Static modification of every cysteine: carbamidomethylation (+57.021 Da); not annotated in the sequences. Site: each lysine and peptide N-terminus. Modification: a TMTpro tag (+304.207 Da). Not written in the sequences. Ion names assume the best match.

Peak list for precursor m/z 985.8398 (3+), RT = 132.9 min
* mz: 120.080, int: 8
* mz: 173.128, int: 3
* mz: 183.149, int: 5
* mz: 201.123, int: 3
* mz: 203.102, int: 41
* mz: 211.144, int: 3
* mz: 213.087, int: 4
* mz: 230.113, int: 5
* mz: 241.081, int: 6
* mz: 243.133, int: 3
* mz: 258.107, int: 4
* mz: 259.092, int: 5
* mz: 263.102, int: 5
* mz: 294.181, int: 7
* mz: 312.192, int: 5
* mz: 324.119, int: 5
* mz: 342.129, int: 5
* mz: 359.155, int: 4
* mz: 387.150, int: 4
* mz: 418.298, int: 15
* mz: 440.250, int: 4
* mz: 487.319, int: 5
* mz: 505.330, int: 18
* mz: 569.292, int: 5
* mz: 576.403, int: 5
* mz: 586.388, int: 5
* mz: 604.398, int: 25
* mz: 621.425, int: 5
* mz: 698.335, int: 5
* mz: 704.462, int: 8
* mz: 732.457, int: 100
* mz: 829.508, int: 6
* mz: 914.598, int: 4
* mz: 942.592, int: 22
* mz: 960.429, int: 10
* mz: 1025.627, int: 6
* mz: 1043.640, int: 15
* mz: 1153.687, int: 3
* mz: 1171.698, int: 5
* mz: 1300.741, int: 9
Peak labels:
ion	m/z
F immonium	120.08
internal LS-CO	173.13
internal PL-CO	183.15
internal LS	201.12
y2	203.10
internal PL	211.14
internal TQ	230.11
internal EE-H2O	241.08
internal LE	243.13
internal QE	258.11
internal EE	259.09
internal FD	263.10
internal PLT-H2O	294.18
internal PLT	312.19
internal TQE	359.16
internal QEE	387.15
b1	418.30
internal QPLT	440.25
b2-H2O	487.32
b2	505.33
internal PLTQE	569.29
a3	576.40
b3-H2O	586.39
b3	604.40
internal PLTQEE	698.34
a4	704.46
b4	732.46
b5	829.51
a6	914.60
b6	942.59
b7-H2O	1025.63
b7	1043.64
b8-H2O	1153.69
b8	1171.70
b9	1300.74
Proposed peptide: LSVQPLTQEEFDFILSLEETEPS
P(correct): 90%
Modifications: only the fixed ones
Elemental formula: C127[13C]7H208N26[15N]2O46
Monoisotopic mass: 2954.4973 Da
Matched intensity: 93%
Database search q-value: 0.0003
From protein: Thymocyte nuclear protein 1 (Thyn1, Q91YJ3)
Protein positions: 204-226
Protein's organism: Mus musculus
Stretches of unproven order: E10-E21, P22-S23

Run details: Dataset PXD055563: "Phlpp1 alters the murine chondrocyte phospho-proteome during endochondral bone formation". organism=Mus musculus. Experimental condition: material: chondrocytes; extract: total protein (unenriched); fraction: 10. Enzyme: trypsin. Acquisition instrument: Orbitrap Fusion Lumos.